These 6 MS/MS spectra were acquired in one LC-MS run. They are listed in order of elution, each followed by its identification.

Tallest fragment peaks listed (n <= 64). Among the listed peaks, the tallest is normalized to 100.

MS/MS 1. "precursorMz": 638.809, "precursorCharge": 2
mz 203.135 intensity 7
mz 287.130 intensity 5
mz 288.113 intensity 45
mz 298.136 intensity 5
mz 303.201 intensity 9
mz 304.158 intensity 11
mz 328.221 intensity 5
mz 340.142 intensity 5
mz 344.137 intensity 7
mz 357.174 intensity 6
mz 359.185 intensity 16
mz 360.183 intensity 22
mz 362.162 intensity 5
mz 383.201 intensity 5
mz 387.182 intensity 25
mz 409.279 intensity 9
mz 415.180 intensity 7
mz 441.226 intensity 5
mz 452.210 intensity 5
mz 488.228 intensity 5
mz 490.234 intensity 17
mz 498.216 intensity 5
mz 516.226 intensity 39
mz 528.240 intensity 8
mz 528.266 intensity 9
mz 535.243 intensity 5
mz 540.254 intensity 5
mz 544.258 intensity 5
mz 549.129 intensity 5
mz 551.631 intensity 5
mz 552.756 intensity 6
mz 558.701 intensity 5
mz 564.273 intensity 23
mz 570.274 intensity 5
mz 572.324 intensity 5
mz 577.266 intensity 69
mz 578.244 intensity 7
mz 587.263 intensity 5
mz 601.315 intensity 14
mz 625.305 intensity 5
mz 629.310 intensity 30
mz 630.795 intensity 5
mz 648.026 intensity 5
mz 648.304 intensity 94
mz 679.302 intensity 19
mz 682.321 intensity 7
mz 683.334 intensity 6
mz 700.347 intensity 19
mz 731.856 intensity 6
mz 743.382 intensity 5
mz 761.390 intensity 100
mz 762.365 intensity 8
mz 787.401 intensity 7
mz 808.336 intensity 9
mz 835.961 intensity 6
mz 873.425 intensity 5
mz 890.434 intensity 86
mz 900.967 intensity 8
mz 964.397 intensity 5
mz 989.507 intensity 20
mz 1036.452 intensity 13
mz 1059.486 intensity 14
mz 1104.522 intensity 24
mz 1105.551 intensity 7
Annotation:
y2-NH3 287.130
b3 288.113
y2 304.158
b4 387.182
internal-ADVE 415.180
a5 488.228
y3 490.234
b5-H2O 498.216
b5 516.226
y9-NH3(2+) 544.258
y9(2+) 552.756
y4 577.266
a6 601.315
b6 629.310
y5 648.304
b7-H2O 682.321
b7 700.347
y6-H2O 743.382
y6 761.390
y7 890.434
y8 989.507
y9 1104.522
Proposed sequence: TADVELASWER (0.99)
Bonds covered: 8 of 10
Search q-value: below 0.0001
Residues the ladder does not order: T1-A2, E10-R11

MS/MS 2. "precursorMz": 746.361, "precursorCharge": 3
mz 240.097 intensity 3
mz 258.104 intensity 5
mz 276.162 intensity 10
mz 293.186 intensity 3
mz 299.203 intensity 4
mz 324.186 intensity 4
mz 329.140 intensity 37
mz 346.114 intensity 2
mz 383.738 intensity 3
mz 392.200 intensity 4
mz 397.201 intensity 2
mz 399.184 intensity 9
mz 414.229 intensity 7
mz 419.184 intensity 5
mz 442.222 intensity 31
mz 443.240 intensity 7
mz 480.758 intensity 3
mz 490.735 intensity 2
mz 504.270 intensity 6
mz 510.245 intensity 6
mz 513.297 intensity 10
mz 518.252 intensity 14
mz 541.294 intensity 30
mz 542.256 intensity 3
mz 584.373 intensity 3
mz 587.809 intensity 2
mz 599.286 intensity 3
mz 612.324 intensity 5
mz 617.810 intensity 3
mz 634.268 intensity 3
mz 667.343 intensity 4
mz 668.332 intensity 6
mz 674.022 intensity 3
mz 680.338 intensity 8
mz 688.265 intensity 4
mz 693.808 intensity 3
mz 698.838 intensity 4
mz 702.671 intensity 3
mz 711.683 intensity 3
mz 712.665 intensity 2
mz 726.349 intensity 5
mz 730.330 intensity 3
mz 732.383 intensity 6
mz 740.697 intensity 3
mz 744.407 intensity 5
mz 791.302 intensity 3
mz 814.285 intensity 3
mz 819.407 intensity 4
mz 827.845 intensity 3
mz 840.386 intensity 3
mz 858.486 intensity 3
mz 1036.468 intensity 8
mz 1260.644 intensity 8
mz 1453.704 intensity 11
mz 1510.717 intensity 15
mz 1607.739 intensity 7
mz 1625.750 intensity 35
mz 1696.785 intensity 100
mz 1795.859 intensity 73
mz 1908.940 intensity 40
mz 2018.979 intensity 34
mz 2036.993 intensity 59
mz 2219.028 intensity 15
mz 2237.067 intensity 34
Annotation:
internal-EQ-H2O 240.097
internal-EQ 258.104
y2 276.162
b3 329.140
a4 414.229
b4 442.222
y4 504.270
a5 513.297
b5 541.294
b6 612.324
y5 667.343
b14(2+) 693.808
y12(2+) 698.838
precursor-NH3(3+) 740.697
y16-NH3(2+) 840.386
y13 1453.704
y14 1510.717
y15-H2O 1607.739
y15 1625.750
y16 1696.785
y17 1795.859
y18 1908.940
y19-H2O 2018.979
y19 2036.993
precursor 2237.067
Proposed sequence: AEQLVADGGYGHTSALYIDTR (0.99)
Bonds covered: 12 of 20
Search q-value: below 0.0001
Residues the ladder does not order: A1-E2, Y10-S14, A15-L16, I18-D19, T20-R21

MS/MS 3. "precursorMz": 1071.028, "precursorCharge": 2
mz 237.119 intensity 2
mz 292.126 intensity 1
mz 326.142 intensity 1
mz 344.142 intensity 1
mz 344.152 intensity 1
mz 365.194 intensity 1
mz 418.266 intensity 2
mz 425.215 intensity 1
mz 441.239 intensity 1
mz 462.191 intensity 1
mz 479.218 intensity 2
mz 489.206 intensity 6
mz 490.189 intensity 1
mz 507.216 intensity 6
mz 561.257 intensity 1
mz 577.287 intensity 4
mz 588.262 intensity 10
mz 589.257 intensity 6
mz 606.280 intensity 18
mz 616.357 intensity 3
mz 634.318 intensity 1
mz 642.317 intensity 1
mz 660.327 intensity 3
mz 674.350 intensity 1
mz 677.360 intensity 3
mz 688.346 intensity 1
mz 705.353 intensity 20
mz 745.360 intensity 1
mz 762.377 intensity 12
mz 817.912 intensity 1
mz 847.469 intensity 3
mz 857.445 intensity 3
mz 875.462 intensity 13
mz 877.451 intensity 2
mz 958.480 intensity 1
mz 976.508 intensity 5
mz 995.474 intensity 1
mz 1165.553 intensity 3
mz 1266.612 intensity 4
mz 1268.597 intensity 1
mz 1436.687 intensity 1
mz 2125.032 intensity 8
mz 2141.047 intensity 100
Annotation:
b4-H2O 326.142
b4 344.152
y4 418.266
b5-H2O 489.206
b5-NH3 490.189
b5 507.216
b6-NH3 589.257
b6 606.280
a7 677.360
b7 705.353
b8-NH3 745.360
b8 762.377
y16(2+) 817.912
a9 847.469
b9-H2O 857.445
b9 875.462
b10-H2O 958.480
b10 976.508
y11 1165.553
y12 1266.612
y14 1436.687
precursor 2141.047
Proposed sequence: GANTYVVGITGNFDDAQTAVK (0.90)
Bonds covered: 8 of 20
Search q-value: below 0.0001
Residues the ladder does not order: G1-T4, G11-Q17, T18-K21

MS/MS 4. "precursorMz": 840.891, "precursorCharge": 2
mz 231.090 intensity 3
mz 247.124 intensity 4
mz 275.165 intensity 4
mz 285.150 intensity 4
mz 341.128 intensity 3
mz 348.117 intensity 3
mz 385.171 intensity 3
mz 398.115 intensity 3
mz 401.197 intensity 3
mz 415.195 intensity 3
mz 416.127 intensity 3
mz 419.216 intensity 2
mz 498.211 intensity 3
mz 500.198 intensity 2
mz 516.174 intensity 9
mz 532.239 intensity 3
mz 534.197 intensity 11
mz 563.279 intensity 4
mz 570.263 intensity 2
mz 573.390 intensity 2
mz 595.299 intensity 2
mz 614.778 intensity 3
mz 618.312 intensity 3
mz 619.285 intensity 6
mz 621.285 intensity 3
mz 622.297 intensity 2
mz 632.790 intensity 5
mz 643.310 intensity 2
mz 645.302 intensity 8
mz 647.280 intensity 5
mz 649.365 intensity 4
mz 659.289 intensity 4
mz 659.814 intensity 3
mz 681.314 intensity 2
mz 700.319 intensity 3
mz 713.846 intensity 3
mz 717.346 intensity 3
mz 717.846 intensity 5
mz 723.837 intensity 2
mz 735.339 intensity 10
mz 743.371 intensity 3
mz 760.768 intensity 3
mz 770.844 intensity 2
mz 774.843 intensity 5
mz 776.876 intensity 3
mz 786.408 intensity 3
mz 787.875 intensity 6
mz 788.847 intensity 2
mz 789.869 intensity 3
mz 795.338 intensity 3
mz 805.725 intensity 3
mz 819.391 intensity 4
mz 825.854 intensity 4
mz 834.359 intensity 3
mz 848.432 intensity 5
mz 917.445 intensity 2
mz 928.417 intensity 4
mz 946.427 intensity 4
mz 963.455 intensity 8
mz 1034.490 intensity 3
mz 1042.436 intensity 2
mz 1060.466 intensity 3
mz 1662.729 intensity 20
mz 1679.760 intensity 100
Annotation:
y2 275.165
b4 534.197
a5 619.285
b5 647.280
y6 735.339
y7 848.432
b8-H2O 928.417
b8 946.427
y8 963.455
y9 1034.490
b9 1060.466
Proposed sequence: WMDTLADLNVC(+57.02)SQK (0.90)
Bonds covered: 7 of 13
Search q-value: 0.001
Residues the ladder does not order: W1-T4, V10-S12, Q13-K14

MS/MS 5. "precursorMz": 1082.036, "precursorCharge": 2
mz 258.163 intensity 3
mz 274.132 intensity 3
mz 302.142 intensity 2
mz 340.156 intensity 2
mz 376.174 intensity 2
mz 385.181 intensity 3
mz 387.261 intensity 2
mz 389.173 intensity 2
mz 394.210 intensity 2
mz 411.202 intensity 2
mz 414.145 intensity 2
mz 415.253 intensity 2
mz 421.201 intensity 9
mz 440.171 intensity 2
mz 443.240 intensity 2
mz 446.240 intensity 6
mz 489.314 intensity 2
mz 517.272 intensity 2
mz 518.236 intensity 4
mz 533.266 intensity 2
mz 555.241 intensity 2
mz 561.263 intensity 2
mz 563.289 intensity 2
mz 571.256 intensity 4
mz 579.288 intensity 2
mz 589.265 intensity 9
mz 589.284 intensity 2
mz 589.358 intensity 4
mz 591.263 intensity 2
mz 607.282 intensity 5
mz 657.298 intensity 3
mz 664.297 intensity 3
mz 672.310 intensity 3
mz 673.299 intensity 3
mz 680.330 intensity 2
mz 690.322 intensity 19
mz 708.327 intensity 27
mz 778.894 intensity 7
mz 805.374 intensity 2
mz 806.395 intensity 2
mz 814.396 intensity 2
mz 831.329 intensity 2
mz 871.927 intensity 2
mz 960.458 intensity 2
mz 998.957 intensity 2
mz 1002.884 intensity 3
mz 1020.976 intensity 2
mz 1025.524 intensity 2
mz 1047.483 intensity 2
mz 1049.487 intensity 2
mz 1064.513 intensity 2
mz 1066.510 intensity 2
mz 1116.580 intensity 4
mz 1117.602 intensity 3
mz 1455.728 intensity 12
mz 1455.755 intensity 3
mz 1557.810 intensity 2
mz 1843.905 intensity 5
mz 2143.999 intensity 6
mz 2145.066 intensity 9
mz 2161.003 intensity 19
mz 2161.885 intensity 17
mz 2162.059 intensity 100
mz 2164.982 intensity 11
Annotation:
b3-H2O 302.142
internal-PQN 340.156
internal-WTP 385.181
y3 387.261
internal-TTLV 415.253
b4 421.201
a5 579.288
b5-H2O 589.284
y5 589.358
b5 607.282
a6 680.330
b6-H2O 690.322
b6 708.327
y14(2+) 778.894
b7 805.374
y15(2+) 871.927
b9 1047.483
y10 1116.580
y13 1455.755
y16 1843.905
Proposed sequence: ATFTWTPQNPDVDTTTLVR (0.90)
Bonds covered: 8 of 18
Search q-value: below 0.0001
Residues the ladder does not order: A1-F3, Q8-N9, P10-T14, L17-R19

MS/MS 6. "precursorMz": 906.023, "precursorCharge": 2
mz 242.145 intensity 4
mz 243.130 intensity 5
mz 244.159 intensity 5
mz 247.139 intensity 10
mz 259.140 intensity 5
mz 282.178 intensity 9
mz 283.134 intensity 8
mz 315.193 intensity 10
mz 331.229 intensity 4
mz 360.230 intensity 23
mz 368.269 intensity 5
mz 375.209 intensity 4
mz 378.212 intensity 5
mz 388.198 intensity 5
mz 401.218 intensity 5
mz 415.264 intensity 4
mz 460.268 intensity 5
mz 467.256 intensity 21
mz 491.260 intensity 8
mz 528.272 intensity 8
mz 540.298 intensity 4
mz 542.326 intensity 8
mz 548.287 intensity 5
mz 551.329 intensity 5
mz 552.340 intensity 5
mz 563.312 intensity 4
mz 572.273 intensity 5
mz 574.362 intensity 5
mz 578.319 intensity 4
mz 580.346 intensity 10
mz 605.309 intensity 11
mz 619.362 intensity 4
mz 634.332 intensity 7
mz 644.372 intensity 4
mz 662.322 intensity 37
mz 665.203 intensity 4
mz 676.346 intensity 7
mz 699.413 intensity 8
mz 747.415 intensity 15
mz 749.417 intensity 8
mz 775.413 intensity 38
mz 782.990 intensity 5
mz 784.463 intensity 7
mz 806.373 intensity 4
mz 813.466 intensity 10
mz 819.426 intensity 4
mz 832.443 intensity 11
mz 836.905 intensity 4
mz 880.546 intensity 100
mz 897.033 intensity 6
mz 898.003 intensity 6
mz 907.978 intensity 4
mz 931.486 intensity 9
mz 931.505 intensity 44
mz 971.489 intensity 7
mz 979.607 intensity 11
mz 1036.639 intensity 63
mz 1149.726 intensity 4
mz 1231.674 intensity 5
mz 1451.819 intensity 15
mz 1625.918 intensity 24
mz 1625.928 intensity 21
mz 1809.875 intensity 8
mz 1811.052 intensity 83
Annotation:
y3 331.229
b3 360.230
y4 460.268
b4 491.260
b5 548.287
b6 605.309
a7 634.332
b7 662.322
a8 747.415
b8 775.413
b9 832.443
y8 880.546
precursor-H2O(2+) 897.033
b10 931.505
y9 979.607
y10 1036.639
y11 1149.726
y15 1451.819
precursor 1811.052
Proposed sequence: VFLMGGGIGVPPILELAK (0.99)
Bonds covered: 10 of 17
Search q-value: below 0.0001
Residues the ladder does not order: V1-L3, P11-L14, L16-K18

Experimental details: For digestion, trypsin was used.